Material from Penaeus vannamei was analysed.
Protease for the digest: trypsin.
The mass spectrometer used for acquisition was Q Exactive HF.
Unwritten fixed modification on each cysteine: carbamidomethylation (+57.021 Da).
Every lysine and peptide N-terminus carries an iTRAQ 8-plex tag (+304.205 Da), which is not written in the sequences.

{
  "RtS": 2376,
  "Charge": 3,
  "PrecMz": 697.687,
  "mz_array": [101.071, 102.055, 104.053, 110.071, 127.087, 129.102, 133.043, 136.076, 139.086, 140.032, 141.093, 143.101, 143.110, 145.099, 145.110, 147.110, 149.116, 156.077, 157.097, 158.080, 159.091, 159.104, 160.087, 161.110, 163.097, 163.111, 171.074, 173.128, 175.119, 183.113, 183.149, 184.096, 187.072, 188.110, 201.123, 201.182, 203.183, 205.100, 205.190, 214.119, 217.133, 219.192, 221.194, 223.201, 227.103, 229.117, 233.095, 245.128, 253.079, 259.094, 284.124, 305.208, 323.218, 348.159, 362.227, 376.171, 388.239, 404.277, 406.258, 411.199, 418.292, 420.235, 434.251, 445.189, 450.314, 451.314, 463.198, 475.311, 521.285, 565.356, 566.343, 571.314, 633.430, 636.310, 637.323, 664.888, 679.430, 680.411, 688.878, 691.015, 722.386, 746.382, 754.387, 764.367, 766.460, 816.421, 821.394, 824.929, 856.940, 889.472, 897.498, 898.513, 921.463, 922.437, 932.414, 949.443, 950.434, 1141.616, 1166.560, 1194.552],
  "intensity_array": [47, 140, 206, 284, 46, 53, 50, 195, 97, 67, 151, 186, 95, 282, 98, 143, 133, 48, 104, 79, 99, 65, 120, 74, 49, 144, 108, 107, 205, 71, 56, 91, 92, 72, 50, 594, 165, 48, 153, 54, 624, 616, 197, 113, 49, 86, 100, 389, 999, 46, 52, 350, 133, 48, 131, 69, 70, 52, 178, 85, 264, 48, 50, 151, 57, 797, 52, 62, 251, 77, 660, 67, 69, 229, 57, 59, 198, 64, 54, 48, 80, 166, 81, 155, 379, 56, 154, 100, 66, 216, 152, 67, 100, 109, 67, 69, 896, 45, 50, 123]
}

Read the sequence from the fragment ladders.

The precursor, m/z 697.687 with charge state 3+, has neutral mass 2090.039 Da.

y ions: C-terminus first, starting mass water plus a proton (19.018):
y1 451.314: +432.296 = K(+304.21)
y2 566.343: +115.029 = D
y3 679.430: +113.087 = L/I
y4 766.460: +87.030 = S
y5 897.498: +131.038 = M
y7 1141.616: +244.118 = a gap, perhaps F + P, or L/I + M
Taking the last y ion from MH+ leaves 949.43 = residues left unassigned

We read the b series from the N-terminus, starting from a proton (1.007):
b1 406.258: +405.251 = T with the terminal +304.21
b2 521.285: +115.027 = a gap consistent with D
b3 636.310: +115.025 = D
b4 764.367: +128.057 = Q
b5 821.394: +57.027 = G
b6 950.434: +129.040 = E
b8 1194.552: +244.118 = a gap, perhaps F + P, or L/I + M

The steps fix T(115.027 Da)DQGE(244.118 Da)MSLDK, where a mass stands for residues that they leave open. Any L could be I.

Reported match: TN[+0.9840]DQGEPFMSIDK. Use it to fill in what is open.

115.027 Da is N[+0.9840], whose residues add up to 115.027.
244.118 Da is PF, whose residues add up to 244.121.
The peptide's calculated mass is 2090.045 Da.

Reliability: 0.99
Marked peaks:
* 101.071 = Q immonium
* 102.055 = E immonium
* 104.053 = M immonium
* 284.124 = int. GEP
* 305.208 = whole tag
* 406.258 = b1
* 451.314 = y1
* 463.198 = int. PFMS
* 521.285 = b2
* 566.343 = y2
* 571.314 = y7++
* 636.310 = b3
* 679.430 = y3
* 764.367 = b4
* 766.460 = y4
* 821.394 = b5
* 897.498 = y5
* 922.437 = a6
* 932.414 = b6-H2O
* 950.434 = b6
* 1141.616 = y7
* 1166.560 = a8
* 1194.552 = b8